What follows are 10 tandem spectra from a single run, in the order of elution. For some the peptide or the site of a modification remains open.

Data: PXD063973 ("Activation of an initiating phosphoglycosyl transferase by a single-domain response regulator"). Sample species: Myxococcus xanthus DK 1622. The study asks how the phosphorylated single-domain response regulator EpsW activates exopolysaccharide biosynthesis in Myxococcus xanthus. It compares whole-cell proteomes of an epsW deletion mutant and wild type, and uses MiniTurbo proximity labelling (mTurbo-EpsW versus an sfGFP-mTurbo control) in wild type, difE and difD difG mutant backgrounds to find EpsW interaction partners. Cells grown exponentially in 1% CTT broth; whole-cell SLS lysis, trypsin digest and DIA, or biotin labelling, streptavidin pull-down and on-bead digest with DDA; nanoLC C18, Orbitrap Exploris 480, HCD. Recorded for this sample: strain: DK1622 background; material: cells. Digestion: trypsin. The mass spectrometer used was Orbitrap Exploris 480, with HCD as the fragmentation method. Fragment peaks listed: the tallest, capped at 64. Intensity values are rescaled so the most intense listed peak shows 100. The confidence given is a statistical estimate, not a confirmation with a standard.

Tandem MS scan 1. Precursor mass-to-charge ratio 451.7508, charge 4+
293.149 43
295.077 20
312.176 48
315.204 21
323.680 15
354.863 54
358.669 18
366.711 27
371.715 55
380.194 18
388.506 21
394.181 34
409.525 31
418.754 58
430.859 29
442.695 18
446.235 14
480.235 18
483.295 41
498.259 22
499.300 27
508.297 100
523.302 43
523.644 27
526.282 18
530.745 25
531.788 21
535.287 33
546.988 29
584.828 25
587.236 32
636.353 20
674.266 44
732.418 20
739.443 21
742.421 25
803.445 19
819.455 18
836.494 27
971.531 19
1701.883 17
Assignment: RTLGAKDPETVQPHVR
Certainty: strong
Mods: none
Observed mass: 1802.974 Da
Fragment ions:
293.149 43 unassigned
295.077 20 unassigned
312.176 48 unassigned
315.204 21 unassigned
323.680 15 unassigned
354.863 54 y9+++
358.669 18 unassigned
366.711 27 unassigned
371.715 55 b7++
380.194 18 unassigned
388.506 21 unassigned
394.181 34 unassigned
409.525 31 unassigned
418.754 58 unassigned
430.859 29 unassigned
442.695 18 unassigned
446.235 14 unassigned
480.235 18 unassigned
483.295 41 unassigned
498.259 22 unassigned
499.300 27 b5
508.297 100 y4
523.302 43 unassigned
523.644 27 unassigned
526.282 18 b10-H2O++
530.745 25 unassigned
531.788 21 y9++
535.287 33 b10++
546.988 29 unassigned
584.828 25 b11++
587.236 32 unassigned
636.353 20 y5
674.266 44 unassigned
732.418 20 unassigned
739.443 21 unassigned
742.421 25 b7
803.445 19 unassigned
819.455 18 y7-NH3
836.494 27 unassigned
971.531 19 unassigned
1701.883 17 unassigned

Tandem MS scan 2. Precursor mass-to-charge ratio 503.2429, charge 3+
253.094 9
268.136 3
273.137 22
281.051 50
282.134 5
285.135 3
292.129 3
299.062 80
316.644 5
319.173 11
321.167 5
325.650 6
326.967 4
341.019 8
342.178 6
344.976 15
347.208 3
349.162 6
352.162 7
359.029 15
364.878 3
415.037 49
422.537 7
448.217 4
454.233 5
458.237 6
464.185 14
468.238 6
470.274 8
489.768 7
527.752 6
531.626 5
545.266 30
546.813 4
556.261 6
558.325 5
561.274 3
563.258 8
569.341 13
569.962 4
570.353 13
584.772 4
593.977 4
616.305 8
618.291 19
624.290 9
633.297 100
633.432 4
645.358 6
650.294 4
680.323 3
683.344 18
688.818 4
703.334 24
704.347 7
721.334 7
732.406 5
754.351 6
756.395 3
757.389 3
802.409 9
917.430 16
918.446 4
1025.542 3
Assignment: LEPGGHDVSAPEGSR
Certainty: very strong
Mods: none
Observed mass: 1506.707 Da
Fragment ions:
253.094 9 unassigned
268.136 3 unassigned
273.137 22 y5++
281.051 50 unassigned
282.134 5 unassigned
285.135 3 unassigned
292.129 3 unassigned
299.062 80 unassigned
316.644 5 unassigned
319.173 11 y3
321.167 5 unassigned
325.650 6 unassigned
326.967 4 unassigned
341.019 8 unassigned
342.178 6 unassigned
344.976 15 unassigned
347.208 3 unassigned
349.162 6 internal PGGH
352.162 7 internal HDV
359.029 15 unassigned
364.878 3 unassigned
415.037 49 unassigned
422.537 7 y13+++
448.217 4 y4
454.233 5 b5
458.237 6 unassigned
464.185 14 unassigned
468.238 6 unassigned
470.274 8 unassigned
489.768 7 unassigned
527.752 6 y10++
531.626 5 unassigned
545.266 30 y5
546.813 4 unassigned
556.261 6 y11++
558.325 5 unassigned
561.274 3 unassigned
563.258 8 internal PGGHDV
569.341 13 unassigned
569.962 4 unassigned
570.353 13 unassigned
584.772 4 y12++
593.977 4 unassigned
616.305 8 y6
618.291 19 unassigned
624.290 9 y13-H2O++
633.297 100 y13++
633.432 4 unassigned
645.358 6 unassigned
650.294 4 unassigned
680.323 3 unassigned
683.344 18 unassigned
688.818 4 y14-H2O++
703.334 24 y7
704.347 7 unassigned
721.334 7 unassigned
732.406 5 unassigned
754.351 6 unassigned
756.395 3 unassigned
757.389 3 unassigned
802.409 9 y8
917.430 16 y9
918.446 4 unassigned
1025.542 3 unassigned
Apparently also in the isolation window: RIEAVYQSPDKAK/3 at m/z 502.27, with 470.274 [b4]; 558.325 [y5]; 569.341 [b5]; 645.358 [y6]; 732.406 [b6]

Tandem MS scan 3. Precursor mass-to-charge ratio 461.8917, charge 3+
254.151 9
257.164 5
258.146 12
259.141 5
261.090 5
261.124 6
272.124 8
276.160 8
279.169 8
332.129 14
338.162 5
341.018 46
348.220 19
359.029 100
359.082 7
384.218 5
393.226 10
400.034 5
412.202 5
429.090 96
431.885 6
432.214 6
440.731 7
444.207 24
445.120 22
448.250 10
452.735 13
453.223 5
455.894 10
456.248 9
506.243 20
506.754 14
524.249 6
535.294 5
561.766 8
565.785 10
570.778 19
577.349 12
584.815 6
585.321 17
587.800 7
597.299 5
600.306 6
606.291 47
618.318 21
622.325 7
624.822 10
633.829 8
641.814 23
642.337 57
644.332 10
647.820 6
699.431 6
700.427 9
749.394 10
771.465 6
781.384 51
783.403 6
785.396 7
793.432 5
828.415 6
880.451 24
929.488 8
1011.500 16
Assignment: TAAEMVYGREEK
Certainty: very strong
Mods: none
Observed mass: 1382.653 Da
Fragment ions:
254.151 9 unassigned
257.164 5 unassigned
258.146 12 y2-H2O
259.141 5 unassigned
261.090 5 unassigned
261.124 6 unassigned
272.124 8 internal AAE
276.160 8 y2
279.169 8 unassigned
332.129 14 internal AEM
338.162 5 unassigned
341.018 46 unassigned
348.220 19 unassigned
359.029 100 unassigned
359.082 7 unassigned
384.218 5 unassigned
393.226 10 unassigned
400.034 5 unassigned
412.202 5 unassigned
429.090 96 unassigned
431.885 6 unassigned
432.214 6 y7-NH3++
440.731 7 y7++
444.207 24 unassigned
445.120 22 unassigned
448.250 10 unassigned
452.735 13 unassigned
453.223 5 unassigned
455.894 10 p-H2O+++
456.248 9 unassigned
506.243 20 y8++
506.754 14 unassigned
524.249 6 unassigned
535.294 5 unassigned
561.766 8 y9-H2O++
565.785 10 unassigned
570.778 19 y9++
577.349 12 unassigned
584.815 6 unassigned
585.321 17 unassigned
587.800 7 unassigned
597.299 5 unassigned
600.306 6 y5-H2O
606.291 47 y10++
618.318 21 y5
622.325 7 unassigned
624.822 10 unassigned
633.829 8 unassigned
641.814 23 y11++
642.337 57 unassigned
644.332 10 unassigned
647.820 6 unassigned
699.431 6 unassigned
700.427 9 unassigned
749.394 10 unassigned
771.465 6 unassigned
781.384 51 y6
783.403 6 unassigned
785.396 7 unassigned
793.432 5 unassigned
828.415 6 unassigned
880.451 24 y7
929.488 8 unassigned
1011.500 16 y8

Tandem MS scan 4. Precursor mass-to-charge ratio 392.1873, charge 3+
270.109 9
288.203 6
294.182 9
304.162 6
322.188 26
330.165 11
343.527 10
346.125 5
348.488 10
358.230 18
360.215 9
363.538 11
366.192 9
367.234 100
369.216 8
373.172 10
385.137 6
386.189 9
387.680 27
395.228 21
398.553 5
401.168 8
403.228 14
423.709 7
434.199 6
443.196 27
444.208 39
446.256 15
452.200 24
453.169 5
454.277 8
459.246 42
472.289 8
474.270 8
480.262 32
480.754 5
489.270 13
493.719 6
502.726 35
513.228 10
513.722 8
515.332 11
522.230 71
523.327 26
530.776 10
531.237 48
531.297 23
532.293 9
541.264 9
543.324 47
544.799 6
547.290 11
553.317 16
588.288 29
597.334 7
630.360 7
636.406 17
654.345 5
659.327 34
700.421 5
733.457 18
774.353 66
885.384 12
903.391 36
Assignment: LGTEDAEHFR
Certainty: very strong
Mods: none
Observed mass: 1173.540 Da
Fragment ions:
270.109 9 unassigned
288.203 6 unassigned
294.182 9 unassigned
304.162 6 unassigned
322.188 26 y2
330.165 11 y5++
343.527 10 unassigned
346.125 5 internal TED
348.488 10 unassigned
358.230 18 unassigned
360.215 9 unassigned
363.538 11 unassigned
366.192 9 unassigned
367.234 100 unassigned
369.216 8 unassigned
373.172 10 unassigned
385.137 6 unassigned
386.189 9 unassigned
387.680 27 y6++
395.228 21 unassigned
398.553 5 unassigned
401.168 8 unassigned
403.228 14 unassigned
423.709 7 unassigned
434.199 6 unassigned
443.196 27 y7-H2O++
444.208 39 unassigned
446.256 15 unassigned
452.200 24 y7++
453.169 5 unassigned
454.277 8 unassigned
459.246 42 y3
472.289 8 unassigned
474.270 8 unassigned
480.262 32 unassigned
480.754 5 unassigned
489.270 13 unassigned
493.719 6 y8-H2O++
502.726 35 y8++
513.228 10 unassigned
513.722 8 unassigned
515.332 11 unassigned
522.230 71 y9-H2O++
523.327 26 unassigned
530.776 10 unassigned
531.237 48 y9++
531.297 23 unassigned
532.293 9 unassigned
541.264 9 unassigned
543.324 47 unassigned
544.799 6 unassigned
547.290 11 unassigned
553.317 16 unassigned
588.288 29 y4
597.334 7 unassigned
630.360 7 unassigned
636.406 17 unassigned
654.345 5 unassigned
659.327 34 y5
700.421 5 unassigned
733.457 18 unassigned
774.353 66 y6
885.384 12 y7-H2O
903.391 36 y7
Apparently also in the isolation window: AKEDPLKTFK/3 at m/z 392.89, with 294.182 [y2]; 395.228 [y3]; 444.208 [b4]; 523.327 [y4]; 541.264 [b5]; 636.406 [y5]; 654.345 [b6]; 733.457 [y6]

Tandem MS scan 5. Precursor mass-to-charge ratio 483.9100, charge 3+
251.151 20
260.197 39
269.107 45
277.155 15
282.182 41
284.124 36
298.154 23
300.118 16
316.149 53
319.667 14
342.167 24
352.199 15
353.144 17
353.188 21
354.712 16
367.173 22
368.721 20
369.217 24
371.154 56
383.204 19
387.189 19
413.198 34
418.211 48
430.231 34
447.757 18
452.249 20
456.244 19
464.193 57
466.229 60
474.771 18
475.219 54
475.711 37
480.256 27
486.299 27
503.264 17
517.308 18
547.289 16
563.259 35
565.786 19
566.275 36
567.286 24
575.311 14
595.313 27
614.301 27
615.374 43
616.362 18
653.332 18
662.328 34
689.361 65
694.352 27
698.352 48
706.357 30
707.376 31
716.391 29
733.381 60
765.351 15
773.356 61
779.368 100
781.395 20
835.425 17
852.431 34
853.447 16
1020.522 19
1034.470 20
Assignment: MAVQLQPDHPDAK
Certainty: strong
Mods: none
Observed mass: 1448.708 Da
Fragment ions:
251.151 20 unassigned
260.197 39 unassigned
269.107 45 unassigned
277.155 15 unassigned
282.182 41 unassigned
284.124 36 unassigned
298.154 23 unassigned
300.118 16 unassigned
316.149 53 y3-NH3
319.667 14 unassigned
342.167 24 unassigned
352.199 15 unassigned
353.144 17 unassigned
353.188 21 unassigned
354.712 16 unassigned
367.173 22 unassigned
368.721 20 unassigned
369.217 24 unassigned
371.154 56 unassigned
383.204 19 unassigned
387.189 19 unassigned
413.198 34 y4-NH3
418.211 48 unassigned
430.231 34 y4
447.757 18 unassigned
452.249 20 unassigned
456.244 19 unassigned
464.193 57 unassigned
466.229 60 unassigned
474.771 18 unassigned
475.219 54 unassigned
475.711 37 unassigned
480.256 27 unassigned
486.299 27 unassigned
503.264 17 unassigned
517.308 18 unassigned
547.289 16 unassigned
563.259 35 unassigned
565.786 19 y10-H2O++
566.275 36 y10-NH3++
567.286 24 y5
575.311 14 unassigned
595.313 27 unassigned
614.301 27 unassigned
615.374 43 unassigned
616.362 18 unassigned
653.332 18 b6-H2O
662.328 34 unassigned
689.361 65 unassigned
694.352 27 unassigned
698.352 48 unassigned
706.357 30 unassigned
707.376 31 unassigned
716.391 29 unassigned
733.381 60 unassigned
765.351 15 unassigned
773.356 61 unassigned
779.368 100 y7
781.395 20 unassigned
835.425 17 unassigned
852.431 34 unassigned
853.447 16 unassigned
1020.522 19 y9
1034.470 20 unassigned

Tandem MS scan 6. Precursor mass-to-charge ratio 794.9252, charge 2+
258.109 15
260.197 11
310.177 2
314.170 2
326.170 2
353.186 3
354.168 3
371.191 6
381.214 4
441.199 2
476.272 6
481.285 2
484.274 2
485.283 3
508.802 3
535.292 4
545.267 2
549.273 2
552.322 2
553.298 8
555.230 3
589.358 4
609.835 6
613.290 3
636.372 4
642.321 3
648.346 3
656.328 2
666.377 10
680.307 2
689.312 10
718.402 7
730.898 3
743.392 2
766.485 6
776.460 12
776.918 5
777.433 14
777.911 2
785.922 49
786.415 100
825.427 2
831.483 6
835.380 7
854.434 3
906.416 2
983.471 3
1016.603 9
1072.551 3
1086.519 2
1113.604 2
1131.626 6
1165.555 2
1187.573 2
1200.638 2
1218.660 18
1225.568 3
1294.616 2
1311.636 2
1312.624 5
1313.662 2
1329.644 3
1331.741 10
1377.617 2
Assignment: QEISDGKIELSELK
Certainty: very strong
Mods: none
Observed mass: 1587.836 Da
Fragment ions:
258.109 15 b2
260.197 11 y2
310.177 2 unassigned
314.170 2 unassigned
326.170 2 unassigned
353.186 3 b3-H2O
354.168 3 b3-NH3
371.191 6 b3
381.214 4 unassigned
441.199 2 b4-NH3
476.272 6 y4
481.285 2 unassigned
484.274 2 unassigned
485.283 3 unassigned
508.802 3 y9++
535.292 4 unassigned
545.267 2 unassigned
549.273 2 unassigned
552.322 2 unassigned
553.298 8 unassigned
555.230 3 unassigned
589.358 4 y5
609.835 6 y11++
613.290 3 unassigned
636.372 4 unassigned
642.321 3 unassigned
648.346 3 unassigned
656.328 2 b12-H2O++
666.377 10 y12++
680.307 2 unassigned
689.312 10 unassigned
718.402 7 y6
730.898 3 y13++
743.392 2 unassigned
766.485 6 unassigned
776.460 12 unassigned
776.918 5 unassigned
777.433 14 unassigned
777.911 2 unassigned
785.922 49 p-H2O++
786.415 100 p-NH3++
825.427 2 unassigned
831.483 6 y7
835.380 7 unassigned
854.434 3 b8-NH3
906.416 2 unassigned
983.471 3 b9-NH3
1016.603 9 y9
1072.551 3 unassigned
1086.519 2 unassigned
1113.604 2 unassigned
1131.626 6 y10
1165.555 2 unassigned
1187.573 2 unassigned
1200.638 2 y11-H2O
1218.660 18 y11
1225.568 3 unassigned
1294.616 2 unassigned
1311.636 2 b12-H2O
1312.624 5 b12-NH3
1313.662 2 unassigned
1329.644 3 b12
1331.741 10 y12
1377.617 2 unassigned

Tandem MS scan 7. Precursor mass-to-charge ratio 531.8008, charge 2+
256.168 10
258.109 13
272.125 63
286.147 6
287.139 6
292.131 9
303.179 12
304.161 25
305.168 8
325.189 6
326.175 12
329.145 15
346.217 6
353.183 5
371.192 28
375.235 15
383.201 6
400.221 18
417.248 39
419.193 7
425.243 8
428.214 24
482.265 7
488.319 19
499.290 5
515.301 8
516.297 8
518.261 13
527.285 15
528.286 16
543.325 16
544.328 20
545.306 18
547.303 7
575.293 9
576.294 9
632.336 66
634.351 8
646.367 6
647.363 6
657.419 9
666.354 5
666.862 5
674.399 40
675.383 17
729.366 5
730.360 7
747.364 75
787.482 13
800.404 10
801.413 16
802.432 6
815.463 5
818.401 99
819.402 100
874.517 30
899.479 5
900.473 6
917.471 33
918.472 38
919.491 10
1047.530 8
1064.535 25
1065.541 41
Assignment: STSLWLVTR
Certainty: strong
Mods: none
Observed mass: 1061.587 Da
Fragment ions:
256.168 10 unassigned
258.109 13 b3-H2O
272.125 63 unassigned
286.147 6 unassigned
287.139 6 unassigned
292.131 9 unassigned
303.179 12 unassigned
304.161 25 unassigned
305.168 8 unassigned
325.189 6 unassigned
326.175 12 unassigned
329.145 15 unassigned
346.217 6 unassigned
353.183 5 unassigned
371.192 28 b4-H2O
375.235 15 y3
383.201 6 unassigned
400.221 18 unassigned
417.248 39 unassigned
419.193 7 unassigned
425.243 8 unassigned
428.214 24 unassigned
482.265 7 unassigned
488.319 19 y4
499.290 5 unassigned
515.301 8 unassigned
516.297 8 unassigned
518.261 13 unassigned
527.285 15 unassigned
528.286 16 unassigned
543.325 16 unassigned
544.328 20 unassigned
545.306 18 unassigned
547.303 7 unassigned
575.293 9 unassigned
576.294 9 unassigned
632.336 66 unassigned
634.351 8 unassigned
646.367 6 unassigned
647.363 6 unassigned
657.419 9 unassigned
666.354 5 unassigned
666.862 5 unassigned
674.399 40 y5
675.383 17 unassigned
729.366 5 unassigned
730.360 7 unassigned
747.364 75 unassigned
787.482 13 y6
800.404 10 unassigned
801.413 16 unassigned
802.432 6 unassigned
815.463 5 unassigned
818.401 99 unassigned
819.402 100 unassigned
874.517 30 y7
899.479 5 unassigned
900.473 6 unassigned
917.471 33 unassigned
918.472 38 unassigned
919.491 10 unassigned
1047.530 8 unassigned
1064.535 25 unassigned
1065.541 41 unassigned
Apparently also in the isolation window: GVDGVVFVADSQIER/3 at m/z 530.94, with 272.125 [b3]; 304.161 [y2]; 329.145 [b4]; 417.248 [y3]; 428.214 [b5]; 527.285 [b6]; 545.306 [y4]; 632.336 [y5]; 747.364 [y6]; 818.401 [y7]; 917.471 [y8]; 1064.535 [y9]

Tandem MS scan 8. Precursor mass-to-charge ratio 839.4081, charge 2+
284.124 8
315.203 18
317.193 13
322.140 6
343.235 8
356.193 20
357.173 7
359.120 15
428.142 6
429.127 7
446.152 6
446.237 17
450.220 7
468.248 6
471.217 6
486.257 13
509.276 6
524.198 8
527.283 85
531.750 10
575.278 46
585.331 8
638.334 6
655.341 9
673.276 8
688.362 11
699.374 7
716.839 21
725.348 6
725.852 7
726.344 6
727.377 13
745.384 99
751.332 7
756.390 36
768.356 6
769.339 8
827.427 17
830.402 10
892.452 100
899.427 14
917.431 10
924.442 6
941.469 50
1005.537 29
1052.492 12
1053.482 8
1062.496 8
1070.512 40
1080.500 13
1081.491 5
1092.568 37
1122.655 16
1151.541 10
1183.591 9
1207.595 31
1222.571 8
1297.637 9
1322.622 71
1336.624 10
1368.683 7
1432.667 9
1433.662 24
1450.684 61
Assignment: NIQDDSLFGIEEAAR
Certainty: very strong
Mods: none
Observed mass: 1676.802 Da
Fragment ions:
284.124 8 unassigned
315.203 18 unassigned
317.193 13 y3
322.140 6 unassigned
343.235 8 unassigned
356.193 20 b3
357.173 7 unassigned
359.120 15 internal QDD
428.142 6 unassigned
429.127 7 unassigned
446.152 6 internal QDDS
446.237 17 y4
450.220 7 unassigned
468.248 6 unassigned
471.217 6 b4
486.257 13 unassigned
509.276 6 unassigned
524.198 8 unassigned
527.283 85 unassigned
531.750 10 unassigned
575.278 46 y5
585.331 8 unassigned
638.334 6 unassigned
655.341 9 unassigned
673.276 8 b6
688.362 11 y6
699.374 7 unassigned
716.839 21 y13-H2O++
725.348 6 unassigned
725.852 7 unassigned
726.344 6 unassigned
727.377 13 y7-H2O
745.384 99 y7
751.332 7 unassigned
756.390 36 unassigned
768.356 6 b7-H2O
769.339 8 b7-NH3
827.427 17 unassigned
830.402 10 p-H2O++
892.452 100 y8
899.427 14 unassigned
917.431 10 unassigned
924.442 6 unassigned
941.469 50 unassigned
1005.537 29 y9
1052.492 12 unassigned
1053.482 8 unassigned
1062.496 8 unassigned
1070.512 40 unassigned
1080.500 13 unassigned
1081.491 5 unassigned
1092.568 37 y10
1122.655 16 unassigned
1151.541 10 unassigned
1183.591 9 unassigned
1207.595 31 y11
1222.571 8 unassigned
1297.637 9 unassigned
1322.622 71 y12
1336.624 10 unassigned
1368.683 7 unassigned
1432.667 9 b13
1433.662 24 y13-NH3
1450.684 61 y13

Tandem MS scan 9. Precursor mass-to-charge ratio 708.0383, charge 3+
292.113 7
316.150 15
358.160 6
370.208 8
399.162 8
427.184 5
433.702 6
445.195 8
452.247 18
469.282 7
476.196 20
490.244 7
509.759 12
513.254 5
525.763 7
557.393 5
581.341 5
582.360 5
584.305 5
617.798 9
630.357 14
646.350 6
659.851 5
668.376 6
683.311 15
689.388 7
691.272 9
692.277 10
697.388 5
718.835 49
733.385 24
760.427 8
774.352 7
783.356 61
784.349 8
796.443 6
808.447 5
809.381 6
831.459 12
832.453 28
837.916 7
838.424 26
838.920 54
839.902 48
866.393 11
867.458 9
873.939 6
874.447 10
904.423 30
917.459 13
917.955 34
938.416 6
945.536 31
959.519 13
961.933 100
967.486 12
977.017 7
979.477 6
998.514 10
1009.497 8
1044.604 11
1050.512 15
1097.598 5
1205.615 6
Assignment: AHAAC[Carbamidomethyl]GQLGLAIQAATQALEK
Certainty: strong
Mods: carbamidomethylation on C5
Observed mass: 2121.093 Da
Fragment ions:
292.113 7 unassigned
316.150 15 unassigned
358.160 6 unassigned
370.208 8 unassigned
399.162 8 unassigned
427.184 5 unassigned
433.702 6 b9++
445.195 8 unassigned
452.247 18 unassigned
469.282 7 unassigned
476.196 20 unassigned
490.244 7 b10++
509.759 12 unassigned
513.254 5 unassigned
525.763 7 b11++
557.393 5 unassigned
581.341 5 unassigned
582.360 5 unassigned
584.305 5 unassigned
617.798 9 unassigned
630.357 14 unassigned
646.350 6 unassigned
659.851 5 unassigned
668.376 6 unassigned
683.311 15 unassigned
689.388 7 y6
691.272 9 unassigned
692.277 10 unassigned
697.388 5 unassigned
718.835 49 unassigned
733.385 24 unassigned
760.427 8 y7
774.352 7 unassigned
783.356 61 unassigned
784.349 8 unassigned
796.443 6 unassigned
808.447 5 unassigned
809.381 6 b8
831.459 12 y8
832.453 28 unassigned
837.916 7 unassigned
838.424 26 unassigned
838.920 54 unassigned
839.902 48 unassigned
866.393 11 b9
867.458 9 b18++
873.939 6 unassigned
874.447 10 unassigned
904.423 30 unassigned
917.459 13 unassigned
917.955 34 unassigned
938.416 6 unassigned
945.536 31 unassigned
959.519 13 y9
961.933 100 unassigned
967.486 12 unassigned
977.017 7 unassigned
979.477 6 b10
998.514 10 unassigned
1009.497 8 unassigned
1044.604 11 unassigned
1050.512 15 b11
1097.598 5 unassigned
1205.615 6 unassigned
Apparently also in the isolation window: GLAQVLVSTVAAER/2 at m/z 707.41, with 370.208 [b4]; 469.282 [b5]; 582.360 [b6]; 646.350 [y6]; 733.385 [y7]; 832.453 [y8]; 945.536 [y9]; 1044.604 [y10]

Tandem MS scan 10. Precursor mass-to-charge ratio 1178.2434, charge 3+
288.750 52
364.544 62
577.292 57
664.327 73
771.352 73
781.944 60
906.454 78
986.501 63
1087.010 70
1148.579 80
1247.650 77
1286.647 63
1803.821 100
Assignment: TEAASSGPADTGGTSLDVDALQQIVEILESSDVTR
Certainty: weak
Observed mass: 3531.708 Da
Fragment ions:
288.750 52 unassigned
364.544 62 unassigned
577.292 57 y5
664.327 73 y6
771.352 73 unassigned
781.944 60 unassigned
906.454 78 y8
986.501 63 unassigned
1087.010 70 unassigned
1148.579 80 y10
1247.650 77 y11
1286.647 63 unassigned
1803.821 100 unassigned